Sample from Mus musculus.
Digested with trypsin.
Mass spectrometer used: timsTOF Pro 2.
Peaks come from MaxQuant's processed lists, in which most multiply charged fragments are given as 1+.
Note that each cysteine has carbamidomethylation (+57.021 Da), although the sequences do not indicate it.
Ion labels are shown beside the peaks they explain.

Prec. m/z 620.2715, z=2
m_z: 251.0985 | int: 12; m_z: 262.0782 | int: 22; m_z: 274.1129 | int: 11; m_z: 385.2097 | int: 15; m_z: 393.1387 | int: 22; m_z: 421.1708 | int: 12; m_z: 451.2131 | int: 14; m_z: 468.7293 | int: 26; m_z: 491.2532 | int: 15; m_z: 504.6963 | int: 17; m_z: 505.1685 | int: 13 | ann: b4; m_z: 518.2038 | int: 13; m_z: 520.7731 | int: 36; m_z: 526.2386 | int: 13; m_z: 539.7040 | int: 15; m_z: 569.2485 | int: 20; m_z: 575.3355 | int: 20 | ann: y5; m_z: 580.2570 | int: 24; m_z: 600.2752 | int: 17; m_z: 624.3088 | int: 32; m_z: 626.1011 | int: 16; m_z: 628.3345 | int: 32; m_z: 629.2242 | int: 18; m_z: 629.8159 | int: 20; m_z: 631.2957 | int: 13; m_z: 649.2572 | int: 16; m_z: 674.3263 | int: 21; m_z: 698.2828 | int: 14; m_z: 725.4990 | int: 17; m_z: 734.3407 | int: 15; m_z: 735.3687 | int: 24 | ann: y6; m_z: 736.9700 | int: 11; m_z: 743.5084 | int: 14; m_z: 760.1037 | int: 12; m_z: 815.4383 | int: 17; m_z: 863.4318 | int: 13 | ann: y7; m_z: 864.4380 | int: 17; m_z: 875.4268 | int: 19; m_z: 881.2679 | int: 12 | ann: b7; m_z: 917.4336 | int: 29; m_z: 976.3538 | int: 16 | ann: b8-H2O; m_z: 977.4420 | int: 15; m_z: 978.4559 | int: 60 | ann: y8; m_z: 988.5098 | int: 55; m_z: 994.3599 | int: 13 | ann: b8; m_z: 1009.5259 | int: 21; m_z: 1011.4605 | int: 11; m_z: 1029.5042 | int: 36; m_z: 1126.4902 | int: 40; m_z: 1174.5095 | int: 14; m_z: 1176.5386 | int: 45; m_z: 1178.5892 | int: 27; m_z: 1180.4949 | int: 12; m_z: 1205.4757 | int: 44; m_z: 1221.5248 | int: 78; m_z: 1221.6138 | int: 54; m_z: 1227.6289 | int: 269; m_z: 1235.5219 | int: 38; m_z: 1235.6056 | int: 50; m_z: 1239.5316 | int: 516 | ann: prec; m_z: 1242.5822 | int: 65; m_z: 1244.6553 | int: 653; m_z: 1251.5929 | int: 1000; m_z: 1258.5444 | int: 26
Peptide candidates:
1. NM(+15.99)DQCSEIVK: fairly high
Modifications: oxidation on M2 | Chemical formula: C48H82N14O20S2 | Monoisotopic mass: 1238.5271 Da | Precursor mass error: +1.1 ppm | Bond coverage: 6 of 9 | From protein: DNA repair protein RAD50 (Rad50, P70388) | Residues: 1292-1301 | Protein's organism: Mus musculus | Neutral mass: 1238.528 Da | Order not fixed by the main ion series: N1-M2, S6-E7, V9-K10